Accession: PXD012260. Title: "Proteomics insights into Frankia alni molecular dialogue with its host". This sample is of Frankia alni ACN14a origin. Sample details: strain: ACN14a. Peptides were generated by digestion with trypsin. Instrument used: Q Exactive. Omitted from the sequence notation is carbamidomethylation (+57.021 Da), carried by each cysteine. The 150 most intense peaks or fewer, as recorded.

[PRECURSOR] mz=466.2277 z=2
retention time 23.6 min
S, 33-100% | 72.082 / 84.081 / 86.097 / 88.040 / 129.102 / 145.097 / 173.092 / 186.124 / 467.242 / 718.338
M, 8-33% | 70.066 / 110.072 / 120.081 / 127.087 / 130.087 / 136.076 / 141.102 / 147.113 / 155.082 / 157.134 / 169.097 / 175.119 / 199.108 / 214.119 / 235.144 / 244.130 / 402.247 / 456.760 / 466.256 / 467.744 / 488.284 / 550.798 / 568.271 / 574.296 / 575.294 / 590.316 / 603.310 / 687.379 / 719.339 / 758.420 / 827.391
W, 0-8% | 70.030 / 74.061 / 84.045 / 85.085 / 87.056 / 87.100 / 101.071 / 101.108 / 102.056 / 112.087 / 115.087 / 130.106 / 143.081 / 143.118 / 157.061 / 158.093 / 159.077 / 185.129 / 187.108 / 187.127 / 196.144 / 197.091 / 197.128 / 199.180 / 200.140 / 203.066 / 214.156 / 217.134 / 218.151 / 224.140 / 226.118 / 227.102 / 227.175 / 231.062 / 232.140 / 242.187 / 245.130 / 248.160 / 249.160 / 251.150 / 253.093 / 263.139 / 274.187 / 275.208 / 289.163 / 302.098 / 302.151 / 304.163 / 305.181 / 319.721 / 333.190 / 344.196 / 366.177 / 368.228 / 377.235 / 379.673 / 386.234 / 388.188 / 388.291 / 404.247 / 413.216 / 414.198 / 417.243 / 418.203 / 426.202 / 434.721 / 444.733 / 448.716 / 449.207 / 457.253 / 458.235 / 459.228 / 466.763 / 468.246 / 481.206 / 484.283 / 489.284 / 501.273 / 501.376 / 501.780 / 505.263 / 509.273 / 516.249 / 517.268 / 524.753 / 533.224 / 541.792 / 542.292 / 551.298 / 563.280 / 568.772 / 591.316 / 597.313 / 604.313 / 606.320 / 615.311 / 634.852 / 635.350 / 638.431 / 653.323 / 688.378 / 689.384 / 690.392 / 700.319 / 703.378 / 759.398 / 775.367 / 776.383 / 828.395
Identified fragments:
m/z 175.119: y1
m/z 304.163: y2
m/z 417.243: y3
m/z 488.284: y4
m/z 603.310: y5
m/z 718.338: y6
m/z 214.119: b2
m/z 158.093: y1-NH3
m/z 197.091: b2-NH3
m/z 87.056: a1
m/z 186.124: a2
m/z 302.098: internal DDA
m/z 72.082: immonium V
m/z 84.045: immonium E-H2O
m/z 86.097: immonium L/I
m/z 88.040: immonium D
m/z 102.056: immonium E
m/z 112.087: immonium R-NH3
m/z 87.100: immonium L/I M+1
m/z 187.127: a2 M+1
m/z 489.284: y4 M+1
m/z 604.313: y5 M+1
m/z 719.339: y6 M+1
What it could be:
* NVDDALER (confident)
Formula: C37H62N12O16
Precursor mass error: +0.2 ppm
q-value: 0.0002
Protein: High-affinity branched-chain amino acid transport protein (ABC superfamily, atp_bind) (livF, Q0RKF4)
Position in protein: 125-132
Neutral mass: 930.441 Da
Order not shown by the fragments: N1-V2